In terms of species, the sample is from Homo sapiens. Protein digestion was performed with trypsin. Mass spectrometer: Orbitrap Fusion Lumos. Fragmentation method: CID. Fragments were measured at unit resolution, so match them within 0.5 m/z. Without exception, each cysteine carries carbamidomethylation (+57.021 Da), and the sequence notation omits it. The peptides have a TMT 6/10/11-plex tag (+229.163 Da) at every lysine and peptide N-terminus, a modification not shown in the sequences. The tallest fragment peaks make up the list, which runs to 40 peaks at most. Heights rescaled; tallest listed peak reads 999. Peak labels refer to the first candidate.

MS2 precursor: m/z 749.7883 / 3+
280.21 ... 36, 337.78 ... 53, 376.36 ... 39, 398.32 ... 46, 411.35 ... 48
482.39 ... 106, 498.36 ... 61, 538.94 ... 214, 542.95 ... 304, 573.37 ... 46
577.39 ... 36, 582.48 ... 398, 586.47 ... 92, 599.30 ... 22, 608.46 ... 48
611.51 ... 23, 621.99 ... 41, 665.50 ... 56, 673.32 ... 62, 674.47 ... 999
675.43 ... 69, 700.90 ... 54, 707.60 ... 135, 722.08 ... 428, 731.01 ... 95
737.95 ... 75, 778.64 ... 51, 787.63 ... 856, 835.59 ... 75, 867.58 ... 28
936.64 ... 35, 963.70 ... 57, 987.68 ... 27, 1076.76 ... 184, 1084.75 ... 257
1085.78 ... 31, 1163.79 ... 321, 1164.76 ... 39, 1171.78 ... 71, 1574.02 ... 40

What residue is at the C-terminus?
K, lysine.

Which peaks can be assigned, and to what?
337.78 -> y4(2+); 376.36 -> y1; 398.32 -> b2; 482.39 -> b7(2+); 538.94 -> b8(2+); 542.95 -> y8(2+); 573.37 -> b9-18(2+); 577.39 -> y3; 582.48 -> b9(2+); 586.47 -> y9(2+); 608.46 -> b4; 621.99 -> b10-18(2+); 665.50 -> b11-18(2+); 674.47 -> y4; 675.43 -> y4+i; 707.60 -> b5; 722.08 -> b12-18(2+); 731.01 -> b12(2+); 778.64 -> b13-18(2+); 787.63 -> y5 or b13(2+); 835.59 -> b6; 936.64 -> b16(2+); 963.70 -> b7; 987.68 -> y7; 1076.76 -> b8; 1084.75 -> y8; 1085.78 -> y8+i; 1163.79 -> b9; 1164.76 -> b9+i; 1171.78 -> y9; 1574.02 -> b13

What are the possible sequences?
PAPLVQQLSPSLLPNSK, probability 99%